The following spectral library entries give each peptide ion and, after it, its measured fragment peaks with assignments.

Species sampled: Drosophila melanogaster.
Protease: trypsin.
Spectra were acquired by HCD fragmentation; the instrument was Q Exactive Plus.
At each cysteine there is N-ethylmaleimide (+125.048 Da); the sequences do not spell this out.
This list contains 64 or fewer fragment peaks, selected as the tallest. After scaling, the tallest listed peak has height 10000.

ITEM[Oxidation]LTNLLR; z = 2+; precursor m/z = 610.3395
86.097 / 10000 = imm(L/I)
97.169 / 1636
102.055 / 469 = imm(E)
120.081 / 645
129.102 / 940
136.076 / 597
142.123 / 917
145.933 / 258
159.113 / 326
169.134 / 318
175.119 / 1964 = y1
185.092 / 282
185.165 / 287
187.144 / 3752 = a2
195.077 / 357
197.129 / 2053 = b2-H2O
201.069 / 262
203.103 / 1017 = TE-CO internal
213.087 / 633 = TE-H2O internal
215.139 / 2710 = b2
224.716 / 500
231.097 / 1265 = TE internal
235.119 / 338
259.075 / 1608 = EM[Oxidation]-H2O internal
277.085 / 710 = EM[Oxidation] internal
288.203 / 1052 = y2
326.171 / 998 = b3-H2O
344.164 / 428
344.183 / 735 = b3
355.070 / 594
360.123 / 263 = TEM[Oxidation]-H2O internal
378.134 / 587 = TEM[Oxidation] internal
388.119 / 303
401.287 / 781 = y3
406.752 / 255 = y7-CH4SO++
438.753 / 812 = y7++
455.196 / 403
471.275 / 472 = y8-CH4SO++
473.208 / 581 = b4-H2O
485.263 / 451
491.216 / 664 = b4
503.273 / 447 = y8++
513.351 / 392
515.330 / 1940 = y4
521.799 / 833 = y9-CH4SO++
526.785 / 405
544.791 / 305 = y9-H2O++
553.797 / 1355 = y9++
578.343 / 976 = p-CH4SO++
601.334 / 553 = p-H2O++
601.828 / 422 = p-NH3++
616.378 / 5205 = y5
729.462 / 3652 = y6
812.500 / 1886 = y7-CH4SO
849.794 / 275
870.450 / 502
876.497 / 3206 = y7
941.541 / 2213 = y8-CH4SO
1005.539 / 3389 = y8
1042.594 / 1333 = y9-CH4SO
1043.584 / 264
1088.575 / 397 = y9-H2O
1106.590 / 2549 = y9
1116.569 / 398
Confidence: very high, 99%

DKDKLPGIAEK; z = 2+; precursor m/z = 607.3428
84.081 / 2370 = imm(K-NH3)
86.097 / 1956 = imm(L/I)
91.058 / 417
97.169 / 639
101.072 / 506
102.055 / 736 = imm(E)
110.072 / 415
112.087 / 524
120.081 / 410
129.102 / 5661 = y1-H2O
130.086 / 1267 = y1-NH3
136.076 / 646
138.055 / 485
143.082 / 494
147.113 / 2262 = y1
149.045 / 407
167.056 / 3556
175.119 / 1322
187.108 / 598
209.092 / 762
215.139 / 461
221.085 / 748
225.043 / 5065
226.119 / 1700 = b2-H2O
227.022 / 676
239.095 / 10000
240.095 / 548
240.134 / 759
242.187 / 449
244.129 / 1227 = b2
257.125 / 414
258.145 / 492 = y2-H2O
276.155 / 960 = y2
294.181 / 425
295.103 / 2494
299.062 / 3115
313.114 / 848
341.147 / 654 = b3-H2O
347.192 / 1171 = y3
359.157 / 863 = b3
369.122 / 1031
487.251 / 693 = b4
534.288 / 500 = b10++
549.829 / 2953 = y10++
555.291 / 487
578.294 / 693
582.323 / 898 = b5-H2O
596.344 / 421 = y6-H2O
597.295 / 540
598.338 / 1301 = p-H2O++
600.336 / 1625 = b5
614.351 / 3627 = y6
662.327 / 542
668.374 / 485
727.434 / 1211 = y7
744.050 / 439
772.395 / 408
773.388 / 525
779.393 / 721
810.911 / 436
855.527 / 705 = y8
938.527 / 428 = b9
970.557 / 2430 = y9
1067.572 / 625 = b10
Confidence: very high, 99%

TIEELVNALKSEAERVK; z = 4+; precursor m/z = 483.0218
133.086 / 449
142.123 / 481
143.118 / 306
147.113 / 295 = y1
157.134 / 198
167.082 / 192
169.134 / 264
177.112 / 214
185.165 / 562
186.088 / 259 = NA internal
187.144 / 10000 = a2
195.077 / 353
197.129 / 247 = b2-H2O
213.087 / 265
214.119 / 262 = VN internal
215.139 / 1810 = b2
231.098 / 898 = EE-CO internal
241.082 / 503 = EE-H2O internal
242.186 / 238 = LK internal
243.134 / 245 = IE internal
259.092 / 1126 = EE internal
285.156 / 353 = VNA internal
299.171 / 485 = NAL internal
301.685 / 191 = y5++
326.171 / 364 = b3-H2O
344.182 / 255 = b3
354.166 / 1125 = IEE-H2O internal
372.176 / 298 = IEE internal
402.282 / 349 = y3
425.240 / 346
448.592 / 200 = y12+++
453.235 / 231
473.224 / 329 = b4
473.770 / 829 = y8++
486.621 / 192
523.299 / 374
530.312 / 1061 = y9++
531.324 / 280 = y4
558.805 / 190
560.975 / 246
565.830 / 1547 = y10++
566.319 / 981
566.647 / 944
572.652 / 193
602.362 / 825 = y5
613.846 / 363 = y11-H2O++
614.340 / 1278 = y11-NH3++
622.852 / 5391 = y11++
628.340 / 177
638.316 / 281
663.876 / 611 = y12-NH3++
672.385 / 2625 = y12++
678.370 / 191
714.363 / 181
728.927 / 2115 = y13++
731.405 / 355 = y6
784.938 / 190 = y14-NH3++
793.448 / 430 = y14++
800.427 / 269 = y7-H2O
818.436 / 2052 = y7
857.973 / 211 = y15++
858.471 / 265 = y15++ isotope
946.533 / 969 = y8
1059.619 / 319 = y9
Confidence: very high, 99%

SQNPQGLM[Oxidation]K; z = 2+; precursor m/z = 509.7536
72.082 / 909
74.061 / 751
84.045 / 744 = imm(Q-NH3)
84.081 / 2629 = imm(K-NH3)
86.097 / 3674 = imm(L/I)
87.056 / 1633 = imm(N)
88.040 / 2401
97.168 / 650
97.171 / 1263
101.071 / 705 = imm(Q)
105.066 / 5029
110.072 / 2883
112.088 / 688
129.066 / 619
129.103 / 2888 = y1-H2O
130.086 / 998 = y1-NH3
136.076 / 634
141.066 / 693
143.107 / 945
147.113 / 1919 = y1
159.077 / 6260
175.108 / 717
175.119 / 3447
181.061 / 1832
187.072 / 4358
187.144 / 662
199.072 / 2494 = b2-NH3
201.123 / 883
215.114 / 629
215.139 / 668
216.098 / 10000 = b2
225.098 / 746
235.083 / 1247
240.098 / 672
252.109 / 1893
274.187 / 1774
294.148 / 966 = y2
313.114 / 1583 = b3-NH3
330.141 / 2007 = b3
373.257 / 886
385.181 / 1137
464.255 / 1298 = y4
468.251 / 847
469.245 / 1218
478.193 / 623
487.232 / 638
491.738 / 1145
500.253 / 958
501.247 / 3728
544.322 / 876
601.342 / 1791
625.366 / 1761 = y6-CH4SO
679.074 / 643
689.366 / 6479 = y6
699.375 / 730
715.386 / 1354
739.410 / 1669 = y7-CH4SO
743.907 / 851
802.399 / 1175
803.409 / 5732 = y7
813.385 / 790
830.411 / 1890
891.177 / 746
942.429 / 1329
Confidence: very high, 99%

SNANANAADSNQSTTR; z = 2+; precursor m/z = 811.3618
112.726 / 559
116.719 / 741
134.838 / 585
144.676 / 627
175.119 / 1398 = y1
186.087 / 1724 = NA internal
202.082 / 4199 = b2
244.624 / 605
256.092 / 610 = b3-NH3
257.123 / 1022 = ANA internal
273.119 / 3088 = b3
276.167 / 1654 = y2
283.103 / 630
286.353 / 654
325.115 / 1174
352.127 / 569
354.139 / 619
370.137 / 1474 = b4-NH3
371.168 / 1249 = NANA internal
377.214 / 793 = y3
387.162 / 1011 = b4
391.122 / 633
396.740 / 578
413.178 / 1167
423.162 / 631
424.145 / 934
440.188 / 759 = b5-H2O
441.173 / 1381 = b5-NH3
445.102 / 609
458.200 / 3974 = b5
464.247 / 2199 = y4
505.282 / 638
527.221 / 609
538.190 / 2511
555.217 / 1756 = b6-NH3
569.127 / 656
592.198 / 890
592.306 / 903 = y5
609.227 / 737
626.254 / 2513 = b7-NH3
643.278 / 1353 = b7
654.501 / 1162
697.293 / 709 = b8-NH3
702.313 / 974 = y14-NH3++
706.348 / 1171 = y6
710.823 / 661 = y14++
723.422 / 1546
724.074 / 733
748.376 / 2433
776.364 / 678
785.827 / 683
793.381 / 3148 = y7
794.328 / 846
802.850 / 847 = p-NH3++
803.354 / 1323 = p-NH3++ isotope
908.407 / 7168 = y8
929.593 / 949
961.431 / 1327 = y9-H2O
979.444 / 10000 = y9
1050.482 / 8171 = y10
1147.499 / 1645 = y11-NH3
1164.521 / 8251 = y11
1235.565 / 3732 = y12
1349.609 / 2583 = y13
Confidence: very high, 99%